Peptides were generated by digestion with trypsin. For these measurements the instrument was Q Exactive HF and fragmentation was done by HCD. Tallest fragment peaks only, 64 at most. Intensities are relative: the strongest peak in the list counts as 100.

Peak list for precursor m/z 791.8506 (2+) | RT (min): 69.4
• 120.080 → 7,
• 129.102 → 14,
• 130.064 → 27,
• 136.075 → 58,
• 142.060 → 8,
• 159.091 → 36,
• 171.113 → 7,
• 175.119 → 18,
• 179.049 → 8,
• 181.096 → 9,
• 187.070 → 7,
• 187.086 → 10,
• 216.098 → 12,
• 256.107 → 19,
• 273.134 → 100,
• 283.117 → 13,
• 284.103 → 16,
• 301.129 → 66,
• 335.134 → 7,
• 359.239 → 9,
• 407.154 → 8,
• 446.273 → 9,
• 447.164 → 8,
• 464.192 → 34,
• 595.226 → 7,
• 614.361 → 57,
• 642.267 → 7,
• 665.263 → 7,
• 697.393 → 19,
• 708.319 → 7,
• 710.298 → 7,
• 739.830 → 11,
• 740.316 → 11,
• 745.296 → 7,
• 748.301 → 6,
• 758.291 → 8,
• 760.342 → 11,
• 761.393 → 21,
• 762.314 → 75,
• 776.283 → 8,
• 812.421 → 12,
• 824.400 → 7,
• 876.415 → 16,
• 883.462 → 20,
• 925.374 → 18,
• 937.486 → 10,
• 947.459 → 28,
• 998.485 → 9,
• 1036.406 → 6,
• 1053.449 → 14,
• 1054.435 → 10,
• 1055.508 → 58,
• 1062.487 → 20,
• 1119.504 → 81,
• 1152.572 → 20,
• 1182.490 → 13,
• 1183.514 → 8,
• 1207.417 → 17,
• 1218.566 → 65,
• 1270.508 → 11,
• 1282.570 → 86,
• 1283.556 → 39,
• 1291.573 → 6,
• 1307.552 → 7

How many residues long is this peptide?
Peptide length = 14 residues.

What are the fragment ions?
m/z 175.12: y1
m/z 359.24: y3
m/z 446.27: y4
m/z 614.36: y6
m/z 761.39: y7
m/z 876.42: y8
m/z 947.46: y9
m/z 1062.49: y10
m/z 1119.50: y11
m/z 1282.57: y12
m/z 301.13: b2
m/z 464.19: b3
m/z 697.39: y7-CH4SO
m/z 812.42: y8-CH4SO
m/z 883.46: y9-CH4SO
m/z 998.49: y10-CH4SO
m/z 1055.51: y11-CH4SO
m/z 1218.57: y12-CH4SO
m/z 283.12: b2-H2O
m/z 284.10: b2-NH3
m/z 447.16: b3-NH3
m/z 273.13: a2
m/z 187.07: int DA
m/z 407.15: int YGDA
m/z 136.08: imm Y
m/z 159.09: imm W

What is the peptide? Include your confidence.
#1 NWYGDADM[Oxidation]PASALR, almost certain, 99%

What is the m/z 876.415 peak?
The identity of the m/z 876.415 peak is y8: the last 8 residues (DMPASALR), charge 1+.

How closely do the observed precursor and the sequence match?
Computed m/z 791.8514, giving -1.0 ppm error.